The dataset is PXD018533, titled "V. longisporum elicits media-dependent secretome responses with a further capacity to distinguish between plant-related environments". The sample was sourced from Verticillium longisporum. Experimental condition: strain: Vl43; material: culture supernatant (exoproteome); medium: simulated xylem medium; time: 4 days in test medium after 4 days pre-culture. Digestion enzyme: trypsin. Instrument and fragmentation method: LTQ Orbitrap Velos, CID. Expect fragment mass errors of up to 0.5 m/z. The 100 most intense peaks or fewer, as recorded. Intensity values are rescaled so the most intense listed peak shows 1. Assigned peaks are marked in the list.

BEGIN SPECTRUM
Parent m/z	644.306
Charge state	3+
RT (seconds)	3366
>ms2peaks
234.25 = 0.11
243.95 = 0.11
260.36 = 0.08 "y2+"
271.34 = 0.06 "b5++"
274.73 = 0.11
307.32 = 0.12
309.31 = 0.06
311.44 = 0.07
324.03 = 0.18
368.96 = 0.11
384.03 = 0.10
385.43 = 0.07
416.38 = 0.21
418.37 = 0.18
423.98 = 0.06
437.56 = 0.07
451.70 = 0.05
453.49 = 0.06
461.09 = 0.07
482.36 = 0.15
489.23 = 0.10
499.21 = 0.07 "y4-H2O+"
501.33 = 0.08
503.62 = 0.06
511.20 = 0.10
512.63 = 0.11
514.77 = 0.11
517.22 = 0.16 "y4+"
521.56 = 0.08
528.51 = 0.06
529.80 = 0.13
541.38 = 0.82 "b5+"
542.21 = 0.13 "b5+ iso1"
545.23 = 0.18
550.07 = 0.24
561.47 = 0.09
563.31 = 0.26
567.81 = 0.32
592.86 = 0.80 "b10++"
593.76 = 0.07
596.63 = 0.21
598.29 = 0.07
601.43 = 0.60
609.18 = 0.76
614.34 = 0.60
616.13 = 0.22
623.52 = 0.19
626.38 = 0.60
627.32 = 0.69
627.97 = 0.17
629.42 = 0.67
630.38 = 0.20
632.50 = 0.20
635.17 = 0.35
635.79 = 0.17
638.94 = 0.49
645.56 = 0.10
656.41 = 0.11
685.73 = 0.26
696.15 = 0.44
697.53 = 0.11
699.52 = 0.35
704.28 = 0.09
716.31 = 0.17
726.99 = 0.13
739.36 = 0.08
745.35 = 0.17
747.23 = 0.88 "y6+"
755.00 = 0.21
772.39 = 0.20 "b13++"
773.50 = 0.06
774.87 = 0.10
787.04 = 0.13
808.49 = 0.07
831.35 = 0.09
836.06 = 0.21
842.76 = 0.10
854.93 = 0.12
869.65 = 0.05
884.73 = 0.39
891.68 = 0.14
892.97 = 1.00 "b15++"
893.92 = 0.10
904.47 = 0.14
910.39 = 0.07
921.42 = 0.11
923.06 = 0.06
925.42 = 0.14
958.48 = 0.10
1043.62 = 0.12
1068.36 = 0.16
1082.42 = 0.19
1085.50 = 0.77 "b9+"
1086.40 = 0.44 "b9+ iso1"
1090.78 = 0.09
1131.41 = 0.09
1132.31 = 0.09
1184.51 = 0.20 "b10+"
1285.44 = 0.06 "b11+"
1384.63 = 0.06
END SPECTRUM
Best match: AQIDINWDEVTEEQLQ, probable, 90%
Modifications: none; Molecular formula: C83H127N21O32; Theoretical neutral mass: 1929.8956 Da; Bond coverage: 8 of 15; Measured neutral mass: 1929.896 Da; Peptide ends: one end was not made by the enzyme; Stretches of unproven order: A1-I5, N6-E9